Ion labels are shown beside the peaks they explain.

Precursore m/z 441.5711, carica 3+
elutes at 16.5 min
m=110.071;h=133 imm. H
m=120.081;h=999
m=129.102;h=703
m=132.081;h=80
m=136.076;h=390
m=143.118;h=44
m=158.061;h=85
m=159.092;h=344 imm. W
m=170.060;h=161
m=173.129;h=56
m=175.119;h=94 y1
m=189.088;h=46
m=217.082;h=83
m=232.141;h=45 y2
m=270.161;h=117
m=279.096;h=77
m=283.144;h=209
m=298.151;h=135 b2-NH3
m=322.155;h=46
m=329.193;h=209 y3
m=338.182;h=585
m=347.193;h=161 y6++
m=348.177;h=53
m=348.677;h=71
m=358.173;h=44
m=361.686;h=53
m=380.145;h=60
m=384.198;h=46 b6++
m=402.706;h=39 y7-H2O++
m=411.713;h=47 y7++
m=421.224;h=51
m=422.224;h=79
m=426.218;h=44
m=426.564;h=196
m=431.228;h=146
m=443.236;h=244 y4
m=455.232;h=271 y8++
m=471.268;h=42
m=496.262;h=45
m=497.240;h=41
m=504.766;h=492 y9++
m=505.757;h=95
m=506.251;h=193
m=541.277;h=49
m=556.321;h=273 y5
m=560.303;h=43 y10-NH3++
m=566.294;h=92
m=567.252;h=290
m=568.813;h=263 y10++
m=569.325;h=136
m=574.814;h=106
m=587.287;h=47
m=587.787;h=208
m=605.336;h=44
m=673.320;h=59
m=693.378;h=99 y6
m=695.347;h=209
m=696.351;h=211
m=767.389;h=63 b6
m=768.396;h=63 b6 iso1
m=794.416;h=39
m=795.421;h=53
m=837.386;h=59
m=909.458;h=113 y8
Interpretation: WKVSEHLNPGR (very strong)
Modifications: none
Calculated monoisotopic mass: 1321.6891 Da
Matched intensity: 33%
Protein match: Outermembrane protein (Celly_1401, F0RHW4)
Residues: 73-83

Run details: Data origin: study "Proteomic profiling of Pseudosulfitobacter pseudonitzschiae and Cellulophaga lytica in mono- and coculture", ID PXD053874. Species in the dataset: Cellulophaga lytica and Pseudosulfitobacter pseudonitzschiae. Conditions of this sample: material: cells from agar colonies; medium: RMAR agar (1.2% agar). enzyme=trypsin. Note that the data were acquired on Orbitrap Exploris 480 with HCD fragmentation.